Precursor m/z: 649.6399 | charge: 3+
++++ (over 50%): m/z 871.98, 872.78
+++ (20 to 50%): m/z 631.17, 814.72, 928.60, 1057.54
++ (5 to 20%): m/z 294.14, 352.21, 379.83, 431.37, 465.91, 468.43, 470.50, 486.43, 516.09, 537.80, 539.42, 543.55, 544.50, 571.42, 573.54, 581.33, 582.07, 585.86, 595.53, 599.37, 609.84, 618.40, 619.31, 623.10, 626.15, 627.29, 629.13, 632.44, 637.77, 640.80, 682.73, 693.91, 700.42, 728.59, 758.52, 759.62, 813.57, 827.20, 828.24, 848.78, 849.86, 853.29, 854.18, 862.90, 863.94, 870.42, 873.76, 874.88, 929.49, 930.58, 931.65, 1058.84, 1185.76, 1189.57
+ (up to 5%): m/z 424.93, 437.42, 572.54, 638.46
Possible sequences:
1) GFN[Deamidated]DKFC[Carbamidomethyl]FGDITIHFK 0.90
Modifications: deamidation on N3 and carbamidomethylation on C7
Matched intensity: 32%
Bond coverage: 8 of 15
Organism: Mus musculus
Measured neutral mass: 1945.898 Da
Stretches of unproven order: G1-F2, D4-C7, I11-I13, F15-K16
Ions assigned:
871.98 → y14++
814.72 → y13++
431.37 → y3
930.58 → y8
543.55 → y13+++
758.52 → y6
931.65 → y8 iso1
539.42 → y9++
1189.57 → b10
294.14 → y2
870.42 → b7
465.91 → y8++
379.83 → y6++
759.62 → y6 iso1
853.29 → b7-NH3
437.42 → y7++

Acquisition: Taxon: Mus musculus. Sample details: strain: Neuro2A; material: cells; extract: anti-FLAG immunoprecipitate, SDS-PAGE separated. The proteins had been digested by trypsin. Mass spectrometer: LTQ Orbitrap. Low-resolution MS/MS; allow 0.5 m/z on fragment masses.